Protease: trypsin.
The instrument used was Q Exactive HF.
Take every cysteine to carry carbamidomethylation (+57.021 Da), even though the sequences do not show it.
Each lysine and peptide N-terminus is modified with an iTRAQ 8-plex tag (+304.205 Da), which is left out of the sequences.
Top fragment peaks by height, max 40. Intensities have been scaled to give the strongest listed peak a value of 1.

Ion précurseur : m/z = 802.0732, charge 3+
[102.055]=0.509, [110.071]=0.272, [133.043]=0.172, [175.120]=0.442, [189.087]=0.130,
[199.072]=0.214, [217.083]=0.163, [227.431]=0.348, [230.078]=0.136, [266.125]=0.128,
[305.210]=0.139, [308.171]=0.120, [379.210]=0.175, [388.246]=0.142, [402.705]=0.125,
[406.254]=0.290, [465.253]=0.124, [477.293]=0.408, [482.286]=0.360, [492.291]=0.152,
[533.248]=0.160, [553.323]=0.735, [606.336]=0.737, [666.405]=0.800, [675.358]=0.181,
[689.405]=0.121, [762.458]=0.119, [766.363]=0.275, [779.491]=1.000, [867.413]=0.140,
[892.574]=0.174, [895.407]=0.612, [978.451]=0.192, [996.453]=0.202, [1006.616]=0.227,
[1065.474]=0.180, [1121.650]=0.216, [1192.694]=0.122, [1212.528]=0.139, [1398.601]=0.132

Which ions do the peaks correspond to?
175.120 (y1) | 482.286 (y4) | 553.323 (y5) | 666.405 (y6) | 779.491 (y7) | 892.574 (y8) | 1006.616 (y9) | 1121.650 (y10) | 1192.694 (y11) | 406.254 (b1) | 477.293 (b2) | 606.336 (b3) | 766.363 (b4) | 895.407 (b5) | 996.453 (b6) | 1212.528 (b8) | 1398.601 (b10) | 465.253 (y4-NH3) | 762.458 (y7-NH3) | 978.451 (b6-H2O) | 1065.474 (b7-H2O) | 867.413 (a5) | 189.087 (TS internal) | 199.072 (SE-H2O internal) | 217.083 (SE internal) | 230.078 (DN internal) | 266.125 (AGH internal) | 308.171 (GHL internal) | 379.210 (LAGH internal) | 102.055 (imm. E) | 110.071 (imm. H) | 133.043 (imm. C(cam))

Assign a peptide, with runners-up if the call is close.
TAECETSEADNILLAGHLR, probability 99%